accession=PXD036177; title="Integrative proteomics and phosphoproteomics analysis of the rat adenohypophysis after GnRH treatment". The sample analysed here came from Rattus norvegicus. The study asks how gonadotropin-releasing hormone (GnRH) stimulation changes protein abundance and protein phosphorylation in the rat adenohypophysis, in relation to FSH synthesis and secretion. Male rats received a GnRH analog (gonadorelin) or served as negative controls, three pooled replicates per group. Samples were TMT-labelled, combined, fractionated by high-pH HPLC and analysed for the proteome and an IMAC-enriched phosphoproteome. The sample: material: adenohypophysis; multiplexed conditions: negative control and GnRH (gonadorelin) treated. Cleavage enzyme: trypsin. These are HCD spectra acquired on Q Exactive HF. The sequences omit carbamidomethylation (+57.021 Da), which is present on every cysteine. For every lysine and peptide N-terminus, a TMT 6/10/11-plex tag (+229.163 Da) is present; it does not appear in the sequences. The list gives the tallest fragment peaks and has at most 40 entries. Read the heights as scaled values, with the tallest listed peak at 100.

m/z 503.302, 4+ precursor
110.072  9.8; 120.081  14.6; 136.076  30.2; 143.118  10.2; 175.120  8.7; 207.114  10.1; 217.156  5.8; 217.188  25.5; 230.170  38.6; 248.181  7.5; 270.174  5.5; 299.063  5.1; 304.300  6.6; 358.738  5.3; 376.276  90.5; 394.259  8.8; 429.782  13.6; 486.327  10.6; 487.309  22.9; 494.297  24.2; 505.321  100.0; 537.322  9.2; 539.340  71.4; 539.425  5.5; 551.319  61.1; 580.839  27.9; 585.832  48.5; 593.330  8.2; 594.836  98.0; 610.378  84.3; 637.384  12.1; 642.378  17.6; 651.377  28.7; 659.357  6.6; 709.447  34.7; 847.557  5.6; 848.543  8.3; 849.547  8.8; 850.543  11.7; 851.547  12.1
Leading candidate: KEAAENSLVAYK
P(correct): 0.99
PTMs: only the fixed ones
Chemical formula: C82[13C]12H155N18[15N]3O26
Matched intensity: 65%
From protein: 14-3-3 protein epsilon (Ywhae, P62260)
Species: Rattus norvegicus
Precursor neutral mass: 2009.179 Da
Residues the ladder does not order: K1-E2
Peak identities: [(376.276, "y1"), (539.340, "y2"), (270.174, "y2(2+)"), (610.378, "y3"), (709.447, "y4"), (358.738, "b2(2+)"), (394.259, "b3(2+)"), (429.782, "b4(2+)"), (494.297, "b5(2+)"), (551.319, "b6(2+)"), (594.836, "b7(2+)"), (651.377, "b8(2+)"), (585.832, "b7-H2O(2+)"), (642.378, "b8-H2O(2+)"), (136.076, "Imm-Y"), (230.170, "tag ion")]